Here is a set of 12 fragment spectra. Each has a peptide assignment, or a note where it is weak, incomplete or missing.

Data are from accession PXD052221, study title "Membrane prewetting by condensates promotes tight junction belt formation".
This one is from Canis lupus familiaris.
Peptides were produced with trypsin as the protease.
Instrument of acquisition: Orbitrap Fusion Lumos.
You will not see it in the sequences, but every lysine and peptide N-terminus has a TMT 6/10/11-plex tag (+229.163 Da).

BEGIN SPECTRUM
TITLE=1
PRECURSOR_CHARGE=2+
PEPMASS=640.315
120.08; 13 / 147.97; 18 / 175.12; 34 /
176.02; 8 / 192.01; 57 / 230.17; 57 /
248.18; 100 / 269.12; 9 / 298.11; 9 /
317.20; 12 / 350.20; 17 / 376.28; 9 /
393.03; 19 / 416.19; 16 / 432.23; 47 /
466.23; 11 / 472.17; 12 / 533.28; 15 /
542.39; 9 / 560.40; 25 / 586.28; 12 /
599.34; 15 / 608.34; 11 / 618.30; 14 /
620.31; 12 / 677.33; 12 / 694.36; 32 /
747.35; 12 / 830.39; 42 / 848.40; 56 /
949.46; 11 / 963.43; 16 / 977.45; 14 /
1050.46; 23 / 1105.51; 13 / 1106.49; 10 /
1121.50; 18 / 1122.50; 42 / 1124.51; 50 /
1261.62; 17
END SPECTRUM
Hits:
1. SDTSGH[Oxidation]FQR	75%
2. another sequence or form	25%
Fragment matches:
120.08	imm(F)
175.12	y1+
230.17	whole tag
298.11	internal SGH[Oxidation]
317.20	b1+
416.19	y7-NH3++
432.23	b2+
533.28	b3+
586.28	y4-NH3+
620.31	b4+
677.33	b5+
747.35	y6+
830.39	b6+
848.40	y7+
949.46	a7+
963.43	y8+
977.45	b7+
1105.51	b8+

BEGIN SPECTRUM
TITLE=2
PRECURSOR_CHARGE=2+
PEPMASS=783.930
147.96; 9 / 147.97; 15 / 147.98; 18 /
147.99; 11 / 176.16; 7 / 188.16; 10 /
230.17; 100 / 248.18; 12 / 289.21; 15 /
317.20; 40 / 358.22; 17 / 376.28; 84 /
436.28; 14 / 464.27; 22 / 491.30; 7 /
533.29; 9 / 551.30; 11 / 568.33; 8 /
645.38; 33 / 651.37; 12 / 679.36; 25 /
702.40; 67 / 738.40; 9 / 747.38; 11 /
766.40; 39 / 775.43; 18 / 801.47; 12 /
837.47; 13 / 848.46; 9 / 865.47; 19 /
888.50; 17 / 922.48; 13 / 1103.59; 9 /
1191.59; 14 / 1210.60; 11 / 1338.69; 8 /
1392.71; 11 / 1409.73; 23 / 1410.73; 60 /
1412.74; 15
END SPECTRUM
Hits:
1. SFSQSVGPGDK	99%
Elemental formula: C63[13C]8H113N15[15N]2O22
From protein: Myeloid derived growth factor (MYDGF, A0A8C0Q4R0)
Protein's organism: Canis lupus
Termini: one end was not made by the enzyme
Fragment matches:
230.17	whole tag
289.21	a1+
317.20	b1+
376.28	y1+
436.28	a2+
464.27	b2+
491.30	y2+
533.29	b3-H2O+
551.30	b3+
645.38	y4+
651.37	a4+
679.36	b4+
702.40	y5+
738.40	a5+
766.40	b5+
801.47	y6+
837.47	a6+
865.47	b6+
888.50	y7+
922.48	b7+
1103.59	y9+
1191.59	b10+

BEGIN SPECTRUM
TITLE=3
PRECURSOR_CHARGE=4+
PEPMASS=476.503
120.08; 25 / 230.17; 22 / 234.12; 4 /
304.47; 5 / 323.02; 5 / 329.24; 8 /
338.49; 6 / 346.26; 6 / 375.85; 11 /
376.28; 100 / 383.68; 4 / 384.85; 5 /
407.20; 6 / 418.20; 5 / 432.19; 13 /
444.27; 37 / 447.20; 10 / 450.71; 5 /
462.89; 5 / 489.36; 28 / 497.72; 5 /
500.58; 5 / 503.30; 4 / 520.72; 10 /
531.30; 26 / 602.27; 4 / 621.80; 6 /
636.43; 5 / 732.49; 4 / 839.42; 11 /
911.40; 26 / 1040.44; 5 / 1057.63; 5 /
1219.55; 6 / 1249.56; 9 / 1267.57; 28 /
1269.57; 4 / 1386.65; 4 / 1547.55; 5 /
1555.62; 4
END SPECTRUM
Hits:
1. VDSLNDEINFLK + a calcium ion in place of two protons (+37.947 Da) (site open)	90%
Fragment matches:
120.08	imm(F)
230.17	whole tag
329.24	b1+
376.28	y1+
444.27	b2+
489.36	y2+
503.30	a3+
531.30	b3+
621.80	y8-NH3++
636.43	y3+
911.40	b6+
1040.44	b7+
1249.56	b9-H2O+
1267.57	b9+

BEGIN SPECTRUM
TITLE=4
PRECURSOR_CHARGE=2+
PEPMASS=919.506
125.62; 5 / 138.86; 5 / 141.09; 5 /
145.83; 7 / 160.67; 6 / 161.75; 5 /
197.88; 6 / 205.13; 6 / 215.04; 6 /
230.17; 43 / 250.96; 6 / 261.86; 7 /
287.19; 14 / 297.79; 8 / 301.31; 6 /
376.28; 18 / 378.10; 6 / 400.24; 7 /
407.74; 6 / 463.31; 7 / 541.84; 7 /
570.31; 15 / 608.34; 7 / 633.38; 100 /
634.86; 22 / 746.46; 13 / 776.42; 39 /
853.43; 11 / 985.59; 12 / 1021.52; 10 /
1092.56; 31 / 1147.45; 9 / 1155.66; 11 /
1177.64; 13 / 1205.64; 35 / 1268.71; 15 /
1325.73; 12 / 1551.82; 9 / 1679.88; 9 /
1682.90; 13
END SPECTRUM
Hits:
1. GP[Oxidation]P[Oxidation]GP[Oxidation]P[Oxidation]GPAALP[Oxidation]GSK	75%
2. another sequence or form	25%
Fragment matches:
230.17	whole tag
287.19	b1+
376.28	y1+
400.24	b2+
463.31	y2+
570.31	b4+
633.38	y4+
634.86	y11++
746.46	y5+
776.42	y14++
853.43	b7+
985.59	y8+
1021.52	b9+
1092.56	b10+
1155.66	y10+
1177.64	a11+
1205.64	b11+
1268.71	y11+
1325.73	y12+
1551.82	y14+

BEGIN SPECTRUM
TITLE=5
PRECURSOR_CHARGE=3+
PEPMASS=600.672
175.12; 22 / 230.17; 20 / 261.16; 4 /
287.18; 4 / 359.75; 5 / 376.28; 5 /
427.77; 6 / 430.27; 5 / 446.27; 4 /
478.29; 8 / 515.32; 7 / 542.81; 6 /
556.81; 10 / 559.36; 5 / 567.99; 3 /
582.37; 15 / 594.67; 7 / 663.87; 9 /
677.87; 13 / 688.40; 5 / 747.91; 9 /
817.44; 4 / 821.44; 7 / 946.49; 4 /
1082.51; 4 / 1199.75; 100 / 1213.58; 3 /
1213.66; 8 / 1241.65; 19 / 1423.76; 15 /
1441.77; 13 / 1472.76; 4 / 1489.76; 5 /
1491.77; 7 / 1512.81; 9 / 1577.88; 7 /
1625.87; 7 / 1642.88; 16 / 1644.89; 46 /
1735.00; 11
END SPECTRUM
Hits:
1. KNH[Oxidation]EEEISALR	75%
2. another sequence or form	25%
Fragment matches:
175.12	y1+
230.17	whole tag
427.77	b3++
446.27	y4+
556.81	b5++
559.36	y5+
594.67	parent-H2O+++
677.87	b7++
688.40	y6+
747.91	b9-H2O++
817.44	y7+
946.49	y8+
1082.51	y9-NH3+
1213.58	y10+
1213.66	a6+
1241.65	b6+
1423.76	b8-H2O+
1441.77	b8+
1512.81	b9+

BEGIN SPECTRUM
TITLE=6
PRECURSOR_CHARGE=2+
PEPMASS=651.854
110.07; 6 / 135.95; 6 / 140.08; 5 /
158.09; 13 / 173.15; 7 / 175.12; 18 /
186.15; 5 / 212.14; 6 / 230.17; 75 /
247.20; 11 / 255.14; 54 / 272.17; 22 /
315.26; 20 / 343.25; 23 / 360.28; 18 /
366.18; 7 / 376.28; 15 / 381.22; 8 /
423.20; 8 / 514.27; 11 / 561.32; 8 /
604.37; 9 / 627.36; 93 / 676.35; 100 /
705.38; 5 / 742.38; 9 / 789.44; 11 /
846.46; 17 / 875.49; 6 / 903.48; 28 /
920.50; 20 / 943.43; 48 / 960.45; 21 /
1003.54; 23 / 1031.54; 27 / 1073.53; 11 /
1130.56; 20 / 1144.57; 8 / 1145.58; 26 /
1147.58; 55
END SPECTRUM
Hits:
1. LW[Dioxidation]DIGGQPR	45%
2. IW[Dioxidation]DIGGQPR	45%
Fragment matches (first sequence):
158.09	y1-NH3+
175.12	y1+
230.17	whole tag
255.14	y2-NH3+
272.17	y2+
315.26	a1+
343.25	b1+
514.27	y5+
561.32	b2+
627.36	y6+
676.35	b3+
742.38	y7+
789.44	b4+
846.46	b5+
903.48	b6+
943.43	y8-NH3+
960.45	y8+
1003.54	a7+
1031.54	b7+

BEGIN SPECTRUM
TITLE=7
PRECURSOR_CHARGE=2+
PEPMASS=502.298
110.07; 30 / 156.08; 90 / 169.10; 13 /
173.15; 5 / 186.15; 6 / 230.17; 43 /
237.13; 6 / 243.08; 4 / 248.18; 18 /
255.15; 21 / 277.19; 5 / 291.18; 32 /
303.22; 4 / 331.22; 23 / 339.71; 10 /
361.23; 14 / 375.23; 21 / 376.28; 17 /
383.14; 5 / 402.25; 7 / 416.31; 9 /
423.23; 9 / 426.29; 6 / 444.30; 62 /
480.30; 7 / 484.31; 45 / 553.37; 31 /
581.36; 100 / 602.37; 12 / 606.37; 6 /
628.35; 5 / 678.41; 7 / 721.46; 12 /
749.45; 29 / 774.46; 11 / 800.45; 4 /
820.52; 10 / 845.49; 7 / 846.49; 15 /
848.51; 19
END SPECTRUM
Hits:
1. TLHPAVH	99%
Elemental formula: C43[13C]4H75N12[15N]O11
Termini: one end was not made by the enzyme
Fragment matches:
110.07	imm(H)
156.08	y1+
169.10	internal PA
230.17	whole tag
237.13	y2-H2O+
255.15	y2+
303.22	a1+
331.22	b1+
339.71	b4++
375.23	b5++
416.31	a2+
423.23	y4+
426.29	b2-H2O+
444.30	b2+
553.37	a3+
581.36	b3+
678.41	b4+
721.46	a5+
749.45	b5+

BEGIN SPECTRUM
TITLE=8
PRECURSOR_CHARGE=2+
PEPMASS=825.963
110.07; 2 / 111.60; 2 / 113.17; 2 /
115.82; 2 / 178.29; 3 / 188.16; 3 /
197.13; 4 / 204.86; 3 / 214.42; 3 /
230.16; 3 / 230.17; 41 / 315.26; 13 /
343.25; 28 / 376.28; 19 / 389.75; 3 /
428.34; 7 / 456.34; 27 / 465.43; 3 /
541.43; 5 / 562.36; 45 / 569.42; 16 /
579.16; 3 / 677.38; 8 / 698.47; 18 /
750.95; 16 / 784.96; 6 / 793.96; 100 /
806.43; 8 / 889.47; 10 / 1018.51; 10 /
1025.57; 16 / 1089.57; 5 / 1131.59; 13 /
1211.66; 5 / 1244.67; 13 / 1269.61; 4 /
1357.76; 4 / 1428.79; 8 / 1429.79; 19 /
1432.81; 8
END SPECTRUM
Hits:
1. LLIEM[Oxidation]EDWK	99%
Elemental formula: C70[13C]8H125N13[15N]2O21S
Termini: one end was not made by the enzyme
Fragment matches:
230.17	whole tag
315.26	a1+
343.25	b1+
376.28	y1+
428.34	a2+
456.34	b2+
541.43	a3+
562.36	y2+
569.42	b3+
677.38	y3+
698.47	b4+
793.96	parent-CH4SO++
806.43	y4+
889.47	y5-CH4SO+
1018.51	y6-CH4SO+
1025.57	b7-CH4SO+
1089.57	b7+
1131.59	y7-CH4SO+
1211.66	b8-CH4SO+
1244.67	y8-CH4SO+

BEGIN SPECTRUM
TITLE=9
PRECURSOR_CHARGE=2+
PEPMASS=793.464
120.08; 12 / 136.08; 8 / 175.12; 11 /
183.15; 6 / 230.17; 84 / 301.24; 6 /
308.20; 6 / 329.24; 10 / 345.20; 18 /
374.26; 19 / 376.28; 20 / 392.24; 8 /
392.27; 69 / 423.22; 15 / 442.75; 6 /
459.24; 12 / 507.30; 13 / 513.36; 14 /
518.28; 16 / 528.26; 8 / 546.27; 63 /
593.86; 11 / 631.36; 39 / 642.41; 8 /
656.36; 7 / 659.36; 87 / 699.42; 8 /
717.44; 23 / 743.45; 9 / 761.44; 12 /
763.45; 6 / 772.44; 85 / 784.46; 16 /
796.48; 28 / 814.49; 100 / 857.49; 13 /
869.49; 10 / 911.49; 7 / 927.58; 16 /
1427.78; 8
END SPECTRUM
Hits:
1. DNSILPP[Oxidation]LDK	35%
2. another sequence or form	65%
Fragment matches:
230.17	whole tag
345.20	b1+
376.28	y1+
459.24	b2+
518.28	a3+
528.26	b3-H2O+
546.27	b3+
631.36	a4+
659.36	b4+
699.42	y4-H2O+
717.44	y4+
772.44	b5+
784.46	parent-H2O++
796.48	y5-H2O+
814.49	y5+
869.49	b6+
927.58	y6+

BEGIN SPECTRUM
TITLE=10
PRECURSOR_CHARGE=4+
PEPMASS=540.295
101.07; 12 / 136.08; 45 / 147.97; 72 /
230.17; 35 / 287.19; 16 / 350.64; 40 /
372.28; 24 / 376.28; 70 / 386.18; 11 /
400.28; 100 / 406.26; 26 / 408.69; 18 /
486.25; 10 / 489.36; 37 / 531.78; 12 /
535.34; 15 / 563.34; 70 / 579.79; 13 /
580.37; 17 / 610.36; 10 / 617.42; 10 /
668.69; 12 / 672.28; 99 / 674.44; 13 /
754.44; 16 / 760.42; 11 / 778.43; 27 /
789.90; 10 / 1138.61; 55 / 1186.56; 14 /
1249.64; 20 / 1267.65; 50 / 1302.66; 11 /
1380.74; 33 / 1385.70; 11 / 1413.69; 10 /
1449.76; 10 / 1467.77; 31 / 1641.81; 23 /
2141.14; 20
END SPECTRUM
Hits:
1. GIYQSLEGAVQAGQLK + a calcium ion in place of two protons (+37.947 Da) (site open)	90%
From protein: Plectin (PLEC, A0A8I3N0L9)
Protein's organism: Canis lupus
Fragment matches:
101.07	imm(Q)
136.08	imm(Y)
230.17	whole tag
287.19	b1+
372.28	a2+
376.28	y1+
400.28	b2+
489.36	y2+
535.34	a3+
563.34	b3+
617.42	y3+
674.44	y4+
760.42	b5-H2O+
778.43	b5+
789.90	y13-NH3++
1186.56	b9+
1249.64	y10-H2O+
1267.65	y10+
1380.74	y11+
1385.70	a11+
1413.69	b11+
1449.76	y12-H2O+
1467.77	y12+

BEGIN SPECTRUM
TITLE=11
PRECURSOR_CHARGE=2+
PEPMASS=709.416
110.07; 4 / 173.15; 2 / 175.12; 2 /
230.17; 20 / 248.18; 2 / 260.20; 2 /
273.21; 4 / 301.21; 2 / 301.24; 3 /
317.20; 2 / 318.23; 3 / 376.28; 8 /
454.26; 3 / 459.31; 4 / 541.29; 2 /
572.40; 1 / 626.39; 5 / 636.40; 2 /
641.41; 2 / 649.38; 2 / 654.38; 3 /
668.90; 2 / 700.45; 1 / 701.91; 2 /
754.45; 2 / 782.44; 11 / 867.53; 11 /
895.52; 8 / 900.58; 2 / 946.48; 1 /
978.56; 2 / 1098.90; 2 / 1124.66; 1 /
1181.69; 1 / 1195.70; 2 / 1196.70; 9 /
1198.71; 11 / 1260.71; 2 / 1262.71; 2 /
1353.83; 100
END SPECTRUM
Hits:
1. AH[Oxidation]SIQIM[Oxidation]K	75%
2. another sequence or form	25%
Fragment matches:
110.07	imm(H)
230.17	whole tag
273.21	a1+
301.21	b1+
376.28	y1+
454.26	b2+
459.31	y2-CH4SO+
541.29	b3+
572.40	y3-CH4SO+
626.39	a4+
636.40	y3+
654.38	b4+
700.45	y4-CH4SO+
782.44	b5+
867.53	a6+
895.52	b6+
900.58	y6-CH4SO+
978.56	b7-CH4SO+

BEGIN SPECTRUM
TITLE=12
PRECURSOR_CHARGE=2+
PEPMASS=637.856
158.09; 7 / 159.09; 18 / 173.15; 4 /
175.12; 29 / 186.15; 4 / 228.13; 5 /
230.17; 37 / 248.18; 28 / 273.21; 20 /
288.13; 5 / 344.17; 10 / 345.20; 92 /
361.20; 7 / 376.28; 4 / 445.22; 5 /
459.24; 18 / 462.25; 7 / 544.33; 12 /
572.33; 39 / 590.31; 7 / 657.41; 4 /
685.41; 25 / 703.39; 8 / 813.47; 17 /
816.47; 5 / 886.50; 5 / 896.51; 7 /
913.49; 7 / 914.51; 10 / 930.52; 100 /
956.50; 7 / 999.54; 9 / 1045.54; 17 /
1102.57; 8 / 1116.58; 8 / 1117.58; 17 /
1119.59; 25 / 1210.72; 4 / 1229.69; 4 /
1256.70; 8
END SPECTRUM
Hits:
1. N[Deamidated]NIIQTWR	99%
Elemental formula: C54[13C]4H92N15[15N]O16
From protein: Glycine--tRNA ligase (GARS1, A0A8C0MSY5)
Protein's organism: Canis lupus
Fragment matches:
158.09	y1-NH3+
159.09	imm(W)
175.12	y1+
228.13	internal NI
230.17	whole tag
288.13	internal TW
344.17	y2-NH3+
345.20	b1+
361.20	y2+
445.22	y3-NH3+
459.24	b2+
462.25	y3+
544.33	a3+
572.33	b3+
590.31	y4+
657.41	a4+
685.41	b4+
703.39	y5+
813.47	b5+
816.47	y6+
896.51	b6-H2O+
913.49	y7-NH3+
914.51	b6+
930.52	y7+